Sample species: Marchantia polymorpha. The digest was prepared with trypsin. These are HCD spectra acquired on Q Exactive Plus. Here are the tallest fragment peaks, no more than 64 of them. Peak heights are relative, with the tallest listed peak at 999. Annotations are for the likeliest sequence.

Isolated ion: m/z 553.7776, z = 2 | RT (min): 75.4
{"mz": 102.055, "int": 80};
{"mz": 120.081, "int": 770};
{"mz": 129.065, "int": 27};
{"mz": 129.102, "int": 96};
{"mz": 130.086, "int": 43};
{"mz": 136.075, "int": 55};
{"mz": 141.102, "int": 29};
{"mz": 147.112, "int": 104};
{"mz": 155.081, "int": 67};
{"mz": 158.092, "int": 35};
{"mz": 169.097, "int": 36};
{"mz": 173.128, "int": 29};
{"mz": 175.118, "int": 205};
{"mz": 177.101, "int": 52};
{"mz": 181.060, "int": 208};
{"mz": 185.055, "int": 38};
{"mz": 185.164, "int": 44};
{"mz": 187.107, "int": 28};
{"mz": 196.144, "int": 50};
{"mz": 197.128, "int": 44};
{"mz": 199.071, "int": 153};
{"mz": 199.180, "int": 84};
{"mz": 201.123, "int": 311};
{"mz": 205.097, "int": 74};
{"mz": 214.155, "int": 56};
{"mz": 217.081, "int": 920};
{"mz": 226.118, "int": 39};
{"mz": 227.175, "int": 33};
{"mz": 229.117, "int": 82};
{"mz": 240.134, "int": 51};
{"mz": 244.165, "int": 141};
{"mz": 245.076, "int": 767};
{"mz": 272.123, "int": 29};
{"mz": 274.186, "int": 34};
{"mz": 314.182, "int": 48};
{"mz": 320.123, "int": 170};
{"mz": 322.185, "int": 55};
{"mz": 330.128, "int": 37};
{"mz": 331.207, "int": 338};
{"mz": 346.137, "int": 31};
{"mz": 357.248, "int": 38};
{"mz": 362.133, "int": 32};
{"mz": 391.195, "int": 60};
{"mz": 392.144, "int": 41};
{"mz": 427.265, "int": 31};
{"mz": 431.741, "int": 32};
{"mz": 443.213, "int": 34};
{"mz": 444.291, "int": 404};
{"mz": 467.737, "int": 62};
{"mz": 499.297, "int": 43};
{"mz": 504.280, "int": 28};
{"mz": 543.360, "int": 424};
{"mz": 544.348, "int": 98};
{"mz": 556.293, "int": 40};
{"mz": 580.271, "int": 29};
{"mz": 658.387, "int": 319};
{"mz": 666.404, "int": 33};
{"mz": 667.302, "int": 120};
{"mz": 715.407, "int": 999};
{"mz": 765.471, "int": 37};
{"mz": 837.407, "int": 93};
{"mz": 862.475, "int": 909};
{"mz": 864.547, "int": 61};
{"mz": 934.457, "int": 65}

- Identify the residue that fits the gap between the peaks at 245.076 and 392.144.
  The two peaks differ by 147.068; this matches phenylalanine (F), residue mass 147.068.

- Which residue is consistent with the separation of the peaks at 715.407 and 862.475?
  The residue matching the gap of 147.068 is phenylalanine (F), residue mass 147.068.

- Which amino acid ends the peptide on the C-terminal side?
  R (arginine).

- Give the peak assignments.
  {"y1 +R": 175.118, "y2 +V": 274.186, "y3 +G": 331.207, "y4 +I": 444.291, "y5 +V": 543.360, "y6 +D": 658.387, "y7 +G": 715.407, "y8 +F": 862.475, "y8(2+)": 431.741, "b2 +N(+0.98)E": 245.076, "b3 +F": 392.144, "y1-NH3": 158.092, "y3-NH3": 314.182, "y4-NH3": 427.265, "a2": 217.081, "FG-CO internal": 177.101, "FG internal": 205.097, "GDV internal": 272.123, "FGD internal": 320.123, "immonium E": 102.055, "immonium F": 120.081}

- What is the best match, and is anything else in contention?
  #1 N(+0.98)EFGDVIGVR (98%)

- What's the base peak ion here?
  m/z 715.407 corresponds to y7, i.e. the last 7 residues (GDVIGVR), charge 1+.

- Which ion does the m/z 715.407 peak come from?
  The peak at m/z 715.407 comes from y7, that is, the last 7 residues (GDVIGVR), charge 1+.

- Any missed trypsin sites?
  No missed sites.

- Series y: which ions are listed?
  y1, y2, y3, y4, y5, y6, y7 and y8.